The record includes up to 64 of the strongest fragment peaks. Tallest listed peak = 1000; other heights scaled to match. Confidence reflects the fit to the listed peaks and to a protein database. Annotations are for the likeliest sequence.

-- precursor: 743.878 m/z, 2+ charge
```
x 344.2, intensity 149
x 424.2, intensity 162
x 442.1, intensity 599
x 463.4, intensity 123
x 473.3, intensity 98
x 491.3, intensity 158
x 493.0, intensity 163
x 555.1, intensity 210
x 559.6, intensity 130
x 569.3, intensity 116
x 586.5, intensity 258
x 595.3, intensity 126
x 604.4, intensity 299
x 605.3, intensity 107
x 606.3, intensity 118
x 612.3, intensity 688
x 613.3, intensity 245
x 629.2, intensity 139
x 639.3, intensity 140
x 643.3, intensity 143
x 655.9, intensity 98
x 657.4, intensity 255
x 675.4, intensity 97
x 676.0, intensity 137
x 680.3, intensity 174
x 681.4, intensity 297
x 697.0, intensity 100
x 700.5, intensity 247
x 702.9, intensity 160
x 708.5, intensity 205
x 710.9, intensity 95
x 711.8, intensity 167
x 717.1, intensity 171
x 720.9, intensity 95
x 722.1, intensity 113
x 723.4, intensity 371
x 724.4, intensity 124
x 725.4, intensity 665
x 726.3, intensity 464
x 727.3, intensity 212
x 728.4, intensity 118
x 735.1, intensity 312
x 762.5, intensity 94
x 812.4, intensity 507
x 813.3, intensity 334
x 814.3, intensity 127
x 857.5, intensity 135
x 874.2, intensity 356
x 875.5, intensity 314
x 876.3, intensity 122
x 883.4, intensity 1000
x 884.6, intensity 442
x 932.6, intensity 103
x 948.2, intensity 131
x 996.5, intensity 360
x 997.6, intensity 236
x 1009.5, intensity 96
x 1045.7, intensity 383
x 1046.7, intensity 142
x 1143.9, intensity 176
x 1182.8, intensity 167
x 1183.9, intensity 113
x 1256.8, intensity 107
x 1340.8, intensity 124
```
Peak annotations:
442.1 y4
555.1 y5 +I
612.3 y6 +G
812.4 y8 +AE
883.4 y9 +A
996.5 y10 +I
1256.8 y12 +LF
344.2 b3 +TEL
491.3 b4 +F
604.4 b5 +I
675.4 b6 +A
875.5 b8 +AE
932.6 b9 +G
1045.7 b10 +I
1340.8 b13 +HTG
424.2 y4-H2O
595.3 y6-NH3
473.3 b4-H2O
657.4 b6-H2O
857.5 b8-H2O
735.1 p-H2O++
605.3 b5 M+1
613.3 y6 M+1
813.3 y8 M+1
876.3 b8 M+1
884.6 y9 M+1
997.6 y10 M+1
1046.7 b10 M+1
Rank 1: TELFIAAEGIHTGQ (0.99)
PTMs: none; Theoretical neutral mass: 1485.7464 Da; Matched intensity: 54%; Bond coverage: 9 of 13; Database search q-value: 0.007; Taxon: Homo sapiens; Cleavage: one end was not made by the enzyme; Order taken from the database: T1-E2, A7-E8, H11-G13

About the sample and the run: Sample origin: Homo sapiens. The protein sample was treated with trypsin for digestion. Instrument = LTQ Orbitrap Velos; fragmentation = CID. Fragment masses are of low resolution, good to about 0.5 m/z.